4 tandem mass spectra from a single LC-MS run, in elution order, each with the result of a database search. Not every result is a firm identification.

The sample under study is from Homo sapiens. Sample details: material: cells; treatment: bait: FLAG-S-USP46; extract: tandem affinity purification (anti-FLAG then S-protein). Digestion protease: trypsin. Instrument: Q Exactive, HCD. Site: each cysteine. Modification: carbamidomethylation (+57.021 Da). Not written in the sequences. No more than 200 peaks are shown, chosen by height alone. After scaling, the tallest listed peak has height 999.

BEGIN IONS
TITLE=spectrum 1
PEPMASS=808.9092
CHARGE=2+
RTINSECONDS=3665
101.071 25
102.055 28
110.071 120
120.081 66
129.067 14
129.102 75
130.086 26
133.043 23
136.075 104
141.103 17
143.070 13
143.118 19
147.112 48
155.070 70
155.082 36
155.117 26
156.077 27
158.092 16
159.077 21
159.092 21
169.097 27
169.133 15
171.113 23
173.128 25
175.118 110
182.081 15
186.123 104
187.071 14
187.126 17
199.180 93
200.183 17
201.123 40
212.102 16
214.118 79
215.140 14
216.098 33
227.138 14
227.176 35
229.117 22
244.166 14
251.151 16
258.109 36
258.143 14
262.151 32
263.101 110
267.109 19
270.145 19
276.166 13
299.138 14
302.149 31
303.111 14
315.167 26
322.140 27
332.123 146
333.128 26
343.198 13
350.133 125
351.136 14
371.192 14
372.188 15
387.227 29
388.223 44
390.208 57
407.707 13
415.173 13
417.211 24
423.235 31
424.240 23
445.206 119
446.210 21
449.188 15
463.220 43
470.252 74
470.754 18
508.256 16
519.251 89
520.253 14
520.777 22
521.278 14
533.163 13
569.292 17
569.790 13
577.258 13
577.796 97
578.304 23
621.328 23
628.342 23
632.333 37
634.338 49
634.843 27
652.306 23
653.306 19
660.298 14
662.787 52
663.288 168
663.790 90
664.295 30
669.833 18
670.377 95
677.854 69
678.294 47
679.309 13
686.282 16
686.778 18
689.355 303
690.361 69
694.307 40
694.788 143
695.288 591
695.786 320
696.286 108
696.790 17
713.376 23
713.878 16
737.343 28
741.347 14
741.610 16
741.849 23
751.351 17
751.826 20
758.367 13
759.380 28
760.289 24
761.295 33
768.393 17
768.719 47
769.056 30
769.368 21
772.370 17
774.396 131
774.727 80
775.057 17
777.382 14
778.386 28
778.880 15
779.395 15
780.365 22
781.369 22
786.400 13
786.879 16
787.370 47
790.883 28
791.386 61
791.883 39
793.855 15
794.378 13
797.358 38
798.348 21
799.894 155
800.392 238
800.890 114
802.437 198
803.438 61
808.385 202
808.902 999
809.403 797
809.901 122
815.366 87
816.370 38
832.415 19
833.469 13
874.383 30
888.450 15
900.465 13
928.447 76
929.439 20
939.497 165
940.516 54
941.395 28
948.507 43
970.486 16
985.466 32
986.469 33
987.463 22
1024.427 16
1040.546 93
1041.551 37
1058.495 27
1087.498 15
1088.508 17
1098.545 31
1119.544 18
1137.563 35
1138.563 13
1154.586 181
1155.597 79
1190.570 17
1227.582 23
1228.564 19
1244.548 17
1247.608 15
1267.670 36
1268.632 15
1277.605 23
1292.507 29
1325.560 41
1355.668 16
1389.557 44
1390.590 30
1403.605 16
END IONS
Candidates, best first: {"[Formyl]-YASINTHLGIEQSR": "highly likely, 85%"}
Modified residues: formylation on the N-terminus
Molecular formula: C69H109N21O24
Theoretical neutral mass: 1615.7954 Da
Precursor error: +5.2 ppm
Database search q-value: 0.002
Observed mass: 1615.804 Da
Peak assignments:
101.071 → imm(Q)
102.055 → imm(E)
110.071 → imm(H)
136.075 → imm(Y)
143.118 → int. LG-CO
158.092 → y1-NH3
159.077 → int. AS
171.113 → int. LG
173.128 → int. SI-CO
175.118 → y1
201.123 → int. SI
216.098 → int. NT
251.151 → int. HL
258.109 → int. EQ
262.151 → y2
263.101 → b2
315.167 → int. SIN
322.140 → a3
332.123 → b3-H2O
333.128 → b3-H2O M+1
350.133 → b3
351.136 → b3 M+1
371.192 → int. IEQ
390.208 → y3
445.206 → b4-H2O
446.210 → b4-H2O M+1
463.220 → b4
470.252 → y8(2+)
470.754 → y8(2+) M+1
519.251 → y4
520.253 → y4 M+1
520.777 → y9(2+)
521.278 → y9(2+) M+1
577.258 → b5
577.796 → y10(2+)
632.333 → y5
634.338 → y11(2+)
634.843 → y11(2+) M+1
660.298 → b6-H2O
677.854 → y12(2+)
689.355 → y6
690.361 → y6 M+1
713.376 → y13(2+)
713.878 → y13(2+) M+1
787.370 → a7
797.358 → b7-H2O
798.348 → b7-NH3
799.894 → parent-H2O(2+)
800.392 → parent-NH3(2+)
800.890 → parent-NH3(2+) M+1
802.437 → y7
803.438 → y7 M+1
808.902 → parent(2+)
809.403 → parent(2+) M+1
809.901 → parent(2+) M+2
815.366 → b7
816.370 → b7 M+1
928.447 → b8
939.497 → y8
985.466 → b9
986.469 → b9 M+1
1040.546 → y9
1041.551 → y9 M+1
1098.545 → b10
1137.563 → y10-NH3
1138.563 → y10-NH3 M+1
1154.586 → y10
1155.597 → y10 M+1
1227.582 → b11
1267.670 → y11
1355.668 → b12

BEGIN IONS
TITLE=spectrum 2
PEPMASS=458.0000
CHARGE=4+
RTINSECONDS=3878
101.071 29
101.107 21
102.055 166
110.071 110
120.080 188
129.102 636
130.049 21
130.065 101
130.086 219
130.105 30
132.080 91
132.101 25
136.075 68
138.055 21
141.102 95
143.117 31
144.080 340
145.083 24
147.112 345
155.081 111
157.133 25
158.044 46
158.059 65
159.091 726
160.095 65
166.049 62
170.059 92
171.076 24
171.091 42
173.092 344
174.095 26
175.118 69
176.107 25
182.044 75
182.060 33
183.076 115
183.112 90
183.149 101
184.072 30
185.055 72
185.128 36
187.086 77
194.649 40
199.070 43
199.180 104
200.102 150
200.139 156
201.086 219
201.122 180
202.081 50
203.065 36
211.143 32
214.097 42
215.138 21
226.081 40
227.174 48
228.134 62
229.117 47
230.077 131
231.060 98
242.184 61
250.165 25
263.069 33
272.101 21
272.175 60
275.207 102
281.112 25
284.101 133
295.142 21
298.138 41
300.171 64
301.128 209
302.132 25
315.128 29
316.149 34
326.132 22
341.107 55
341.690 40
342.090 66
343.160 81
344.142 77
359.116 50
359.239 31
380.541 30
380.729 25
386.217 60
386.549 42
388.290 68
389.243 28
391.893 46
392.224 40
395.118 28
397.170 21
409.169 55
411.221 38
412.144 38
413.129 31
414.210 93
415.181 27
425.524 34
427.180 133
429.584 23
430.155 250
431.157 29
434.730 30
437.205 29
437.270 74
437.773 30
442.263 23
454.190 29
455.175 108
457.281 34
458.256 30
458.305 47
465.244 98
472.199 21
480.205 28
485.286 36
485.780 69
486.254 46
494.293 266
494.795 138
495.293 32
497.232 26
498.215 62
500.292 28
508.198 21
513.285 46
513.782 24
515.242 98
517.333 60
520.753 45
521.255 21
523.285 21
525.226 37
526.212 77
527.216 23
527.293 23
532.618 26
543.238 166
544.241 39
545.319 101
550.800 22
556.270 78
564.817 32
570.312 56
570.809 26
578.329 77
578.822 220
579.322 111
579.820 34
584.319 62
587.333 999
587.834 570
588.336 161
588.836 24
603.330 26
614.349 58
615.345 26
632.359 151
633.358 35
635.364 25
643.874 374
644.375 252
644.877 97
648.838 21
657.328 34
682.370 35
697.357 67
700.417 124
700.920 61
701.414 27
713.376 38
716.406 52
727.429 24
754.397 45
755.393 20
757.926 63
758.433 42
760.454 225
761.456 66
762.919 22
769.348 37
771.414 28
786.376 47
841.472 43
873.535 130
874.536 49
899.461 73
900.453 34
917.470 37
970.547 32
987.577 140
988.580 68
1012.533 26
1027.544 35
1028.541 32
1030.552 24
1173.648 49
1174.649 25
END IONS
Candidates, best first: {"AQN[Deamidated]DLIWNIKDELKK": "more likely than not, 65%", "AQ[Deamidated]NDLIWNIKDELKK": "less likely, 30%"}
The fragments leave the site open.
Observed mass: 1827.971 Da
Peak assignments for the leading candidate:
101.071 → imm(Q)
101.107 → imm(K)
102.055 → imm(E)
129.102 → y1-H2O
130.086 → y1-NH3
147.112 → y1
159.091 → imm(W)
160.095 → imm(W) M+1
183.076 → b2-NH3
194.649 → y3(2+)
199.180 → int. LI-CO
200.102 → b2
200.139 → int. NI-CO
201.122 → int. DL-CO
203.065 → int. N[Deamidated]D-CO
227.174 → int. LI
228.134 → int. NI
229.117 → int. DL
231.060 → int. N[Deamidated]D
242.184 → int. IK
250.165 → y4-H2O(2+)
272.175 → int. IW-CO
275.207 → y2
300.171 → int. IW
301.128 → int. WN
302.132 → int. WN M+1
315.128 → b3
344.142 → int. N[Deamidated]DL
359.116 → int. QN[Deamidated]D
380.729 → y6(2+)
388.290 → y3
391.893 → y9(3+)
392.224 → y9(3+) M+1
412.144 → b4-H2O
413.129 → b4-NH3
414.210 → int. IWN
429.584 → y10(3+)
430.155 → b4
431.157 → b4 M+1
437.270 → y7(2+)
437.773 → y7(2+) M+1
472.199 → int. QN[Deamidated]DL
485.286 → y8-H2O(2+)
485.780 → y8-NH3(2+)
486.254 → int. IKDE
494.293 → y8(2+)
494.795 → y8(2+) M+1
495.293 → y8(2+) M+2
515.242 → a5
517.333 → y4
525.226 → b5-H2O
526.212 → b5-NH3
527.216 → b5-NH3 M+1
527.293 → int. LIWN
543.238 → b5
544.241 → b5 M+1
578.329 → y9-H2O(2+)
578.822 → y9-NH3(2+)
579.322 → y9-NH3(2+) M+1
579.820 → y9-NH3(2+) M+2
587.333 → y9(2+)
587.834 → y9(2+) M+1
588.336 → y9(2+) M+2
588.836 → y9(2+) M+3
614.349 → y5-H2O
632.359 → y5
633.358 → y5 M+1
635.364 → y10-NH3(2+)
643.874 → y10(2+)
644.375 → y10(2+) M+1
644.877 → y10(2+) M+2
700.417 → y11(2+)
700.920 → y11(2+) M+1
757.926 → y12(2+)
758.433 → y12(2+) M+1
760.454 → y6
761.456 → y6 M+1
873.535 → y7
874.536 → y7 M+1
970.547 → y8-NH3
987.577 → y8
988.580 → y8 M+1
1173.648 → y9
1174.649 → y9 M+1

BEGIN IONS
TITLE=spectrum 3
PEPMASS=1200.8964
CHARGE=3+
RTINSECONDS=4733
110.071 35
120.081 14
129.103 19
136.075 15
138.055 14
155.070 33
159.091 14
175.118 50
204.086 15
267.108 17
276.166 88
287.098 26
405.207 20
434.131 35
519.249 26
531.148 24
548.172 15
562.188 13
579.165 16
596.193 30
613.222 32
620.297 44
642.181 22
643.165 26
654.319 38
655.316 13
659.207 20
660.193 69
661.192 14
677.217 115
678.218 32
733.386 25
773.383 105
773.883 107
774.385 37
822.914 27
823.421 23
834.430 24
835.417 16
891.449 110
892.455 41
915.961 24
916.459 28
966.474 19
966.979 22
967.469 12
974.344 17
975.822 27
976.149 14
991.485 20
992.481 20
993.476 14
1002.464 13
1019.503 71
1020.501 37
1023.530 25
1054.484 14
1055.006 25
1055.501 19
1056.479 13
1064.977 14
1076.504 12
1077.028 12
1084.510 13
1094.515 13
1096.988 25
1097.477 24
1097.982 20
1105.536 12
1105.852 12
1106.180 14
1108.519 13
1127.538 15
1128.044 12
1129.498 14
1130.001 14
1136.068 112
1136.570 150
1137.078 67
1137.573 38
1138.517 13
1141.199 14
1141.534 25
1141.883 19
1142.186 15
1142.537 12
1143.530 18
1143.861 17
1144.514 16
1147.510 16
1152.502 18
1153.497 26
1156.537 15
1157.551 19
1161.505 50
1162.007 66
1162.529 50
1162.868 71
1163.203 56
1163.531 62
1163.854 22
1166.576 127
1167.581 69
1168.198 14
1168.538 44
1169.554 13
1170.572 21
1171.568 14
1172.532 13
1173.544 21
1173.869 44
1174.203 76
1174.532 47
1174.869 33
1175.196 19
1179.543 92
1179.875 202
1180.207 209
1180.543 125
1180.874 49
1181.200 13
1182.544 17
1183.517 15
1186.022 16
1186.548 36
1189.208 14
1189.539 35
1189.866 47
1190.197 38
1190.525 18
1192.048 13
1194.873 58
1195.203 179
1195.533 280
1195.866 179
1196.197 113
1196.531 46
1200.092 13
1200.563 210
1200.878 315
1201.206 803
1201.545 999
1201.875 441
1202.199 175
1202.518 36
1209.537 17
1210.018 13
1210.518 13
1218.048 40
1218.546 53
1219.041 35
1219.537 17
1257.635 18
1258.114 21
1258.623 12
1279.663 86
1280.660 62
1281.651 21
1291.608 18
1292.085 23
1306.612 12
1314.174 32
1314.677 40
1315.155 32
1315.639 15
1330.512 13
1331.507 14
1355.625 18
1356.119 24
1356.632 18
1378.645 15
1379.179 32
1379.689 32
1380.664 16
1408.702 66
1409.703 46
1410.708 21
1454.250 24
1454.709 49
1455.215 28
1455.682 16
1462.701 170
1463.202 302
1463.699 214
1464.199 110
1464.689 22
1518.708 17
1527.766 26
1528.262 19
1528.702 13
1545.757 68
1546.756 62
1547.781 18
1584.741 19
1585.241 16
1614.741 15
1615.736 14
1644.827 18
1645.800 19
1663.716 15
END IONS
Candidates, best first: {"N[Deamidated]GNM[Oxidation]NEPAENNKPELTWVHEIFQGTLTNETR": "highly likely, 85%", "NGN[Deamidated]M[Oxidation]NEPAENNKPELTWVHEIFQGTLTNETR": "less likely, 15%"}
The fragments leave the site open.
Modified residues: deamidation on N1 and oxidation on M4
Molecular formula: C153H234N44O55S
Theoretical neutral mass: 3599.6587 Da
Precursor error: +2.4 ppm
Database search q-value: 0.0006
Observed mass: 3599.667 Da
Peak assignments for the leading candidate:
110.071 → imm(H)
120.081 → imm(F)
159.091 → imm(W)
175.118 → y1
267.108 → int. HE
276.166 → y2
287.098 → b3
405.207 → y3
434.131 → b4
519.249 → y4
531.148 → b5-NH3
548.172 → b5
613.222 → b6-CH4SO
620.297 → y5
654.319 → int. PAENNK
659.207 → b6-H2O
660.193 → b6-NH3
661.192 → b6-NH3 M+1
677.217 → b6
678.218 → b6 M+1
733.386 → y6
773.383 → y13(2+)
773.883 → y13(2+) M+1
774.385 → y13(2+) M+2
822.914 → y14(2+)
823.421 → y14(2+) M+1
834.430 → y7
891.449 → y8
892.455 → y8 M+1
915.961 → y15(2+)
916.459 → y15(2+) M+1
966.474 → y16(2+)
966.979 → y16(2+) M+1
974.344 → b9
1019.503 → y9
1020.501 → y9 M+1
1096.988 → b19(2+)
1136.068 → y19(2+)
1136.570 → y19(2+) M+1
1137.078 → y19(2+) M+2
1137.573 → y19(2+) M+3
1152.502 → b20-H2O(2+)
1161.505 → b20(2+)
1162.007 → b20(2+) M+1
1166.576 → y10
1167.581 → y10 M+1
1194.873 → parent-H2O(3+)
1195.203 → parent-NH3(3+)
1195.533 → parent-NH3(3+) M+1
1195.866 → parent-NH3(3+) M+2
1196.197 → parent-NH3(3+) M+3
1209.537 → b21-NH3(2+)
1218.048 → b21(2+)
1218.546 → b21(2+) M+1
1219.041 → b21(2+) M+2
1219.537 → b21(2+) M+3
1279.663 → y11
1280.660 → y11 M+1
1314.174 → y22(2+)
1314.677 → y22(2+) M+1
1330.512 → b12
1331.507 → b12 M+1
1355.625 → b23(2+)
1356.119 → b23(2+) M+1
1356.632 → b23(2+) M+2
1408.702 → y12
1409.703 → y12 M+1
1410.708 → y12 M+2
1527.766 → y13-H2O
1545.757 → y13
1546.756 → y13 M+1
1644.827 → y14

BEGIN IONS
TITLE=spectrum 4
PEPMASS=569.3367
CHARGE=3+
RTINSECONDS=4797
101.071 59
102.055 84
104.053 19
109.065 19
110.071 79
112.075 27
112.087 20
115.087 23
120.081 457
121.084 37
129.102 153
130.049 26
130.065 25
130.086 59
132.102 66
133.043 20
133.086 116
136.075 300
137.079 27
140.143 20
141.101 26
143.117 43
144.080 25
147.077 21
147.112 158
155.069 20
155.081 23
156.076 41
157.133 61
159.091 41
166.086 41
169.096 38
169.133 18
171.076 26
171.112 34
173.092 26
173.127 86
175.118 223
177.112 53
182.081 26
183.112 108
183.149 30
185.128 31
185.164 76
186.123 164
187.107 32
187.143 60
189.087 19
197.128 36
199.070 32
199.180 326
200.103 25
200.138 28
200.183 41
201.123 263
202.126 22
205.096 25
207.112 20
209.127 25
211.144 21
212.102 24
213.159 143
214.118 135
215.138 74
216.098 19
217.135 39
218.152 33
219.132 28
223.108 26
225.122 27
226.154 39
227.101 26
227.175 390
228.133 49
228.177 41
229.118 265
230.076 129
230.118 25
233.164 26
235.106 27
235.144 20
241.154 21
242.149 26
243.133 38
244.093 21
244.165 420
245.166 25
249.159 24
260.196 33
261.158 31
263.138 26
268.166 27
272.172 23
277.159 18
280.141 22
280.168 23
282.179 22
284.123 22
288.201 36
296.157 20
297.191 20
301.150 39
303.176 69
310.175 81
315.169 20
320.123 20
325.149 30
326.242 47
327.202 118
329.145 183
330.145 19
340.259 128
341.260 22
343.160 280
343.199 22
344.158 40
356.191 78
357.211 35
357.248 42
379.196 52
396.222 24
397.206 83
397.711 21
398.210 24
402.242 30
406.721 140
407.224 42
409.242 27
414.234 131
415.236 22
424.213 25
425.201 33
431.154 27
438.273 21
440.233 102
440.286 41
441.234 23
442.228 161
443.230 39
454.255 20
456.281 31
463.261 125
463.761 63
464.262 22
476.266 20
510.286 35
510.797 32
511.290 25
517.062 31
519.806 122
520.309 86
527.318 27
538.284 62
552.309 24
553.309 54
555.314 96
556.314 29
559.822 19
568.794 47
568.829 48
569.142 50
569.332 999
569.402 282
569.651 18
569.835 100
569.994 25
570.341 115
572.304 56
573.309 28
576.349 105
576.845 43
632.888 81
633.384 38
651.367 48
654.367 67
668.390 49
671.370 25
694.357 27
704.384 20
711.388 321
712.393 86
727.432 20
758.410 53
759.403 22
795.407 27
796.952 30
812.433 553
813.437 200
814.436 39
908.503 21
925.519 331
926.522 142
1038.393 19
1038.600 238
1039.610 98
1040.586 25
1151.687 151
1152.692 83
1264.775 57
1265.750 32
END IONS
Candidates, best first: {"IDNVILLITGTLHQR": "almost certain, 99%"}
Modified residues: none
Molecular formula: C76H132N22O22
Theoretical neutral mass: 1704.9887 Da
Precursor error: -0.2 ppm
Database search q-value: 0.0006
Observed mass: 1704.988 Da
Peak assignments:
101.071 → imm(Q)
110.071 → imm(H)
112.087 → imm(R-NH3)
175.118 → y1
185.164 → int. VI-CO
186.123 → int. NV-CO
187.143 → int. IT-CO
197.128 → int. IT-H2O
199.180 → int. IL-CO
200.183 → int. IL-CO M+1
201.123 → a2
202.126 → a2 M+1
213.159 → int. VI
214.118 → int. NV
215.138 → int. IT
227.175 → int. IL
228.177 → int. IL M+1
229.118 → b2
230.076 → int. DN
230.118 → b2 M+1
277.159 → y4(2+)
303.176 → y2
315.169 → a3
325.149 → b3-H2O
326.242 → int. VIL
327.202 → int. NVI
329.145 → int. DNV
330.145 → int. DNV M+1
340.259 → int. ILL
341.260 → int. ILL M+1
343.160 → b3
406.721 → y7(2+)
407.224 → y7(2+) M+1
414.234 → a4
415.236 → a4 M+1
424.213 → b4-H2O
425.201 → b4-NH3
440.233 → y3
440.286 → int. NVIL
441.234 → y3 M+1
442.228 → b4
443.230 → b4 M+1
454.255 → y8-H2O(2+)
463.261 → y8(2+)
463.761 → y8(2+) M+1
464.262 → y8(2+) M+2
510.797 → y9-H2O(2+)
519.806 → y9(2+)
520.309 → y9(2+) M+1
527.318 → a5
538.284 → b5-NH3
555.314 → b5
556.314 → b5 M+1
569.332 → parent(3+)
576.349 → y10(2+)
632.888 → y11(2+)
651.367 → b6-NH3
654.367 → y5
668.390 → b6
694.357 → y6-NH3
711.388 → y6
712.393 → y6 M+1
795.407 → y7-NH3
796.952 → y14(2+)
812.433 → y7
813.437 → y7 M+1
814.436 → y7 M+2
908.503 → y8-NH3
925.519 → y8
926.522 → y8 M+1
1038.600 → y9
1039.610 → y9 M+1
1151.687 → y10
1152.692 → y10 M+1
1264.775 → y11